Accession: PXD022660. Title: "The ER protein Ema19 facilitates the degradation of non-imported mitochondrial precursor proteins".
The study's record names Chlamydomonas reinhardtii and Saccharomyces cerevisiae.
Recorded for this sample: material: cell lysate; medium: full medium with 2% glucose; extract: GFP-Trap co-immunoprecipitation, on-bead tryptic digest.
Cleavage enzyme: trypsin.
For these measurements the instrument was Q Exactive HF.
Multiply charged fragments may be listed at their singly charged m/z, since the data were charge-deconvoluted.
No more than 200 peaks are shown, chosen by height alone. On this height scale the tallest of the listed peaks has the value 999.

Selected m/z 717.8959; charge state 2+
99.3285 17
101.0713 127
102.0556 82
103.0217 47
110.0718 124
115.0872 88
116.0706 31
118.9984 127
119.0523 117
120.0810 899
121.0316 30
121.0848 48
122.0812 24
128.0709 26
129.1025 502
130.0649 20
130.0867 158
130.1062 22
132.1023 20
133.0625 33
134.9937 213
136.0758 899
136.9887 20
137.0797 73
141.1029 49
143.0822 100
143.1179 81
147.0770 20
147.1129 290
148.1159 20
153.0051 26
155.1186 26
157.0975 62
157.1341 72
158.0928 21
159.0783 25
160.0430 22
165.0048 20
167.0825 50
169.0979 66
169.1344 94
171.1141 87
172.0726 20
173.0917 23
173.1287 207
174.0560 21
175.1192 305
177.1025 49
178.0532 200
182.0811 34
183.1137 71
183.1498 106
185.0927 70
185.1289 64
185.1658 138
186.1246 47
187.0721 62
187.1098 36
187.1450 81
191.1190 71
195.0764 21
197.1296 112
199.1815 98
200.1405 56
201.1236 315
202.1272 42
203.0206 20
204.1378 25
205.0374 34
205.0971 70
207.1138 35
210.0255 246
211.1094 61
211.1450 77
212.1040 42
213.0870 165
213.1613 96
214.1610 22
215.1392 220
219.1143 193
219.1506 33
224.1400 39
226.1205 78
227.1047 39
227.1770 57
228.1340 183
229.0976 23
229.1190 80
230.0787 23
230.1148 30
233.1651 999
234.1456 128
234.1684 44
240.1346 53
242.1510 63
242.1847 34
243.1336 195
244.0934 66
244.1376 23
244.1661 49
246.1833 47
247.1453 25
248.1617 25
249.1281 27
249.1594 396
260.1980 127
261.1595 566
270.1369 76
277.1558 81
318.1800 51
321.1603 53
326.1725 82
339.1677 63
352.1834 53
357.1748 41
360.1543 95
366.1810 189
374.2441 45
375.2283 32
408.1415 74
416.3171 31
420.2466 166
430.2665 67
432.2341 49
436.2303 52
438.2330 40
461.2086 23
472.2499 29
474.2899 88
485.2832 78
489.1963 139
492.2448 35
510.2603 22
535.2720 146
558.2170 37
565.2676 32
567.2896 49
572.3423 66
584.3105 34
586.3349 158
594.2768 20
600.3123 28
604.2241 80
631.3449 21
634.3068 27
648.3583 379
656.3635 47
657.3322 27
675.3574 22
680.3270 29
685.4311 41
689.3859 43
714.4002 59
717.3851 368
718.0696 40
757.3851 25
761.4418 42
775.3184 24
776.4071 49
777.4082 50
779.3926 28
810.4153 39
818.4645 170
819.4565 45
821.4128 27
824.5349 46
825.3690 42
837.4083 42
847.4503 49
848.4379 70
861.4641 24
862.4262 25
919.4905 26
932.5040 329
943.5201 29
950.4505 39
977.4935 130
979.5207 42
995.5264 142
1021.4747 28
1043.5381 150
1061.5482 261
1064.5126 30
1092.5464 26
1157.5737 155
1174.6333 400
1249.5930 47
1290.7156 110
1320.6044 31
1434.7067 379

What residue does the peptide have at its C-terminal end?
Residue: lysine (K).

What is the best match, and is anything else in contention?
{"FILENGILDSVSK": 0.99}

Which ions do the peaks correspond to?
immonium E (102.0556); immonium F (120.0810); immonium F M+1 (121.0848); y1-H2O (129.1025); y1-NH3 (130.0867); y1-H2O M+1 (130.1062); y1 (147.1129); y1 M+1 (148.1159); a2 (233.1651); y2 (234.1456); a2 M+1 (234.1684); b2 (261.1595); internal LEN-H2O (339.1677); internal LEN (357.1748); b3 (374.2441); y4 (420.2466); b4-H2O (485.2832); y5 (535.2720); y6 (648.3583); b6-NH3 (657.3322); y7 (761.4418); y8 (818.4645); y9 (932.5040); y10-H2O (1043.5381); y10 (1061.5482); y11 (1174.6333)